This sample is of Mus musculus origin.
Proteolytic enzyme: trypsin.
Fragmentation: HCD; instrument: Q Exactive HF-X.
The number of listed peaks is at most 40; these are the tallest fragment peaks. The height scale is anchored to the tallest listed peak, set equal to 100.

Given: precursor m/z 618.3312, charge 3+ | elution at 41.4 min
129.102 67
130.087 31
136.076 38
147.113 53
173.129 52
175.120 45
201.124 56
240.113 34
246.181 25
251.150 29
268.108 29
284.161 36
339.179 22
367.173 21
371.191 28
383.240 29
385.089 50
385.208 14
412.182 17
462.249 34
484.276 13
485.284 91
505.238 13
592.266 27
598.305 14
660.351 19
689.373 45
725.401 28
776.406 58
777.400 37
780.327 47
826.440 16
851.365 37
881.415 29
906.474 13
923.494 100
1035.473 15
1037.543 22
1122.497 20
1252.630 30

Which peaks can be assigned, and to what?
y(1)-H2O+	129.102
y(1)-NH3+	130.087
y(1)+	147.113
a(2)+	173.129
b(2)+	201.124
y(2)+	246.181
b(3)-H2O+	284.161
y(3)+	383.240
b(4)-H2O+	385.208
y(8)++	462.249
b(5)-H2O+	484.276
y(11)++	598.305
y(6)+	725.401
y(15)++	776.406
y(7)+	826.440
y(8)-NH3+	906.474
y(8)+	923.494
y(9)+	1037.543
y(12)+	1252.630

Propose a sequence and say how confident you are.
ISTTVVGSANPTNEVHVK
Reliability: 0.99
Close rivals: none

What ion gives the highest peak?
The annotation at m/z 923.494 is y(8)+, which stands for the last 8 residues (PTNEVHVK), charge 1+.